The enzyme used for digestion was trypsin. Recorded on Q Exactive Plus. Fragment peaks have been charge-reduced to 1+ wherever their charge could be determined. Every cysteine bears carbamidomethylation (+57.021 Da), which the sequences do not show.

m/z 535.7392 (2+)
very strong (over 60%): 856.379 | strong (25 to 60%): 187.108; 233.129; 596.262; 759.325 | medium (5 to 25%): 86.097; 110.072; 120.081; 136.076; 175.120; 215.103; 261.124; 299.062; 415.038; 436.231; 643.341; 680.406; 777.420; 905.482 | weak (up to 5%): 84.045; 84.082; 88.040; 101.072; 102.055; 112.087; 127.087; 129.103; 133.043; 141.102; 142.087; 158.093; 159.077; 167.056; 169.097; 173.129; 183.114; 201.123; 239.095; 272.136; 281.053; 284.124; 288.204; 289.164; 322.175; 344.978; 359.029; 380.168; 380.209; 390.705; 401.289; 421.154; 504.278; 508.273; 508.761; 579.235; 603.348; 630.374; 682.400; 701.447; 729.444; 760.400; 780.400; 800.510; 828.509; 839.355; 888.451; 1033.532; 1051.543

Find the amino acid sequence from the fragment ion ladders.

Converting the precursor at m/z 535.7392 (2+) to neutral mass gives 1069.464 Da.

In the y series, reading runs from the C-terminus and begins at water plus a proton (19.018):
y1 175.120: +156.102 = R
y2 289.164: +114.044 = N
y3 436.231: +147.067 = F
y4 596.262: +160.031 = C(+57.02)
y5 759.325: +163.063 = Y
y6 856.379: +97.054 = P
Subtracting the last y ion from MH+: 214.09 = maybe D + V; order not shown

Partial sequence: (214.09 Da)PYCFNR.

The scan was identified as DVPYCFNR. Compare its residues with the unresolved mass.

Gap 214.09 -> DV (214.095)
Whole peptide: calculated 1069.465 Da, measured 1069.464.

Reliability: near certain
Peak identities: 856.379 y6, 596.262 y4, 187.108 a2, 759.325 y5, 233.129 internal PY-CO, 175.120 y1, 261.124 internal PY, 436.231 y3, 215.103 b2, 120.081 imm(F), 136.076 imm(Y), 421.154 internal PYC, 839.355 y6-NH3, 579.235 y4-NH3, 289.164 y2, 272.136 y2-NH3, 380.168 y5²⁺, 88.040 a1, 158.093 y1-NH3, 112.087 imm(R-NH3), 133.043 imm(C(cam))